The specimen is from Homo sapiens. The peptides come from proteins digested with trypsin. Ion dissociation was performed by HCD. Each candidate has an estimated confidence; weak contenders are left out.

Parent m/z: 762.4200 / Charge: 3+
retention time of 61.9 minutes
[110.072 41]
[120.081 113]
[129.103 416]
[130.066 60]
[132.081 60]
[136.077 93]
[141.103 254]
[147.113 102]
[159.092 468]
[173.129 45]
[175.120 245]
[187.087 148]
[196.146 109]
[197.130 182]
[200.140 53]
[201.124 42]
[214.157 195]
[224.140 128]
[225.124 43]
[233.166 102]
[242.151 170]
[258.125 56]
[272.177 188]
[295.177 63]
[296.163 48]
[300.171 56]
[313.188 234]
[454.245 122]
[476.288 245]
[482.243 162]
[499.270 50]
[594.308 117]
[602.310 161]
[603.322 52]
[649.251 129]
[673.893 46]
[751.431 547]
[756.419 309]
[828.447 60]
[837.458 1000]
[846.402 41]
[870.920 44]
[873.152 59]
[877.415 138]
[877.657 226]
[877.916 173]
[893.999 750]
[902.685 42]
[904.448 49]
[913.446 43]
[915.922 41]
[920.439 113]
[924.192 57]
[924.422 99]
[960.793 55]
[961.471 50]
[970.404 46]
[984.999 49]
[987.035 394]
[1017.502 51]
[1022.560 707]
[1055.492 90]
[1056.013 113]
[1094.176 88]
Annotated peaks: 159.09 is immonium W, 173.13 is int(SI-CO), 175.12 is y1, 201.12 is int(SI), 214.16 is a2, 224.14 is b2-H2O, 225.12 is b2-NH3, 242.15 is b2, 258.13 is int(AW), 272.18 is int(WI-CO), 295.18 is b3-H2O, 296.16 is y5 2+, 300.17 is int(WI), 313.19 is b3, 476.29 is y4, 482.24 is b4-NH3, 499.27 is b4, 751.43 is y13 2+, 756.42 is p-H2O 3+, 828.45 is y15-H2O 2+, 837.46 is y15 2+, 894.00 is y16 2+, 987.04 is y17 2+, 1022.56 is y18 2+
Proposed peptide: QLAWIGDGVWVSIRLDSTLR [high]
PTMs: none; Backbone bonds with an ion: 8 of 19; Order taken from the database: Q1-L2, G6-D7, G8-L15, S17-L19